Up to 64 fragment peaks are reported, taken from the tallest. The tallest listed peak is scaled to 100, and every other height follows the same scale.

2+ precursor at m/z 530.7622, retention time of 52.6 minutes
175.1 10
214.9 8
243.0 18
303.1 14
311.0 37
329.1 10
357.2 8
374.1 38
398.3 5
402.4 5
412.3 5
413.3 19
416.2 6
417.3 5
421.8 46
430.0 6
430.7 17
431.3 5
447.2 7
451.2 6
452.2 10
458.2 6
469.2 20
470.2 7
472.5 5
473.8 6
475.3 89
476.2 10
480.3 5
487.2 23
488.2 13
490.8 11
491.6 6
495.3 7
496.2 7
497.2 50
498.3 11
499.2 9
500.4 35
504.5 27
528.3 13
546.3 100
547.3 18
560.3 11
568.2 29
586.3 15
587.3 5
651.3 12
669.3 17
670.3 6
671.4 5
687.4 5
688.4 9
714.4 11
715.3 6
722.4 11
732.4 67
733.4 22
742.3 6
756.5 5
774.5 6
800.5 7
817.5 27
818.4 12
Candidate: EAQWATAQR (confident, 99%)
Modified residues: none | Monoisotopic mass: 1059.5098 Da | Backbone bonds with an ion: 7 of 8 | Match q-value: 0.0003 | Residues whose order the peaks leave open: E1-A2
Fragment assignments:
175.1: y1
303.1: y2
329.1: b3
357.2: y3-NH3
374.1: y3
421.8: y7-H2O 2+
430.7: y7 2+
458.2: y4-NH3
475.3: y4
476.2: y4 isotope
487.2: a4
497.2: b4-H2O
498.3: b4-H2O isotope
528.3: y5-H2O
546.3: y5
547.3: y5 isotope
568.2: b5-H2O
586.3: b5
587.3: b5 isotope
669.3: b6-H2O
687.4: b6
714.4: y6-H2O
732.4: y6
733.4: y6 isotope

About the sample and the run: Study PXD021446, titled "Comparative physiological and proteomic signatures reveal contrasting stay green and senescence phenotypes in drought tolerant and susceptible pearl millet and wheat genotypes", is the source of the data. The study's record names Triticum aestivum and [Pennisetum] glaucum subsp. monodii. Recorded for this sample: extract: total protein, SDS-PAGE pre-fractionated, in-gel tryptic digest. Proteins were cut into peptides with trypsin. The spectra come from LTQ Orbitrap Elite, and fragmentation was by CID. Low-resolution MS/MS; allow 0.5 m/z on fragment masses.